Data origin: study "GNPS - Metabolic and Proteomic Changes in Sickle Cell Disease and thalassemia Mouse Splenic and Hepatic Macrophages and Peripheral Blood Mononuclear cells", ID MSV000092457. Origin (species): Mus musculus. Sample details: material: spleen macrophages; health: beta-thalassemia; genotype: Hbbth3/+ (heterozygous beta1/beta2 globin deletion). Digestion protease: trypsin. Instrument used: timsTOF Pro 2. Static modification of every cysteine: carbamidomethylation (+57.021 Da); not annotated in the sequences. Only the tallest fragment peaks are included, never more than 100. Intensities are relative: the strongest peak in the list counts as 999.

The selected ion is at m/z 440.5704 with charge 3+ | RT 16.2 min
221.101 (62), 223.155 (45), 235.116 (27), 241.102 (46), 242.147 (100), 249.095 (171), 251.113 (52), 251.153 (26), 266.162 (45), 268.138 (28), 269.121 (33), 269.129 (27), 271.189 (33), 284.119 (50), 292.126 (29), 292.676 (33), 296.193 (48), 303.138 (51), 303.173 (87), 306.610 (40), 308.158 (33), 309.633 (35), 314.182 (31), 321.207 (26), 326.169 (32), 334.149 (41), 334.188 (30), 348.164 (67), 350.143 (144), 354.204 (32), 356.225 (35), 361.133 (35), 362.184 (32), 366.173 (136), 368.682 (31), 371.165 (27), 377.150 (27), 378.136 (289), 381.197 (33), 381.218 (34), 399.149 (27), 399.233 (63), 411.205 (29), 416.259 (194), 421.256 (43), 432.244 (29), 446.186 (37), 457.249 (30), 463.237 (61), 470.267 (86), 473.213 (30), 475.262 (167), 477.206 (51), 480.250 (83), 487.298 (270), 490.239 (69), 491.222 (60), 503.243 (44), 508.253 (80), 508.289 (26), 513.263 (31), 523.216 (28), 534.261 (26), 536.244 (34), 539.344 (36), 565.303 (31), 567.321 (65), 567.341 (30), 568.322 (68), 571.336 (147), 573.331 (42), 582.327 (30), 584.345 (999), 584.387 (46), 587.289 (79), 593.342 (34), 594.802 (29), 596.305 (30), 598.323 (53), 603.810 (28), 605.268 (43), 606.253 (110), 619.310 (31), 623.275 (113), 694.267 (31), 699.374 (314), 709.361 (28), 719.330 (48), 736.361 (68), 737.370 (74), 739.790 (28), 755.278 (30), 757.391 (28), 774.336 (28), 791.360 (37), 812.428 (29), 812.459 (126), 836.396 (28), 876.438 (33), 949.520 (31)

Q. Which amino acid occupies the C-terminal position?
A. R, arginine.

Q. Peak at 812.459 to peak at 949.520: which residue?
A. The difference is 137.061, which corresponds to histidine (H), residue mass 137.059.

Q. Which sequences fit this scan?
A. LQEHLDPALQR (prob. 0.99)

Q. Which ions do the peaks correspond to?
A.
y_5+: 584.345
y_6+: 699.374
y_4+: 487.298
y_3+: 416.259
y_8++: 475.262
internal HLD: 366.173
y_7+: 812.459
b_2+: 242.147
y_2+: 303.173
y_4-NH3+: 470.267
a_4+: 480.250
b_4+: 508.253
b_4-H2O+: 490.239
b_6+: 736.361
y_5-NH3+: 567.321
y_3-NH3+: 399.233
b_4-NH3+: 491.222
b_6-NH3+: 719.330
y_5++: 292.676
internal LDP: 326.169
b_6++: 368.682
y_8+: 949.520
y_10-H2O++: 594.802
y_10++: 603.810

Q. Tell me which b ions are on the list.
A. b2, b4 and b6.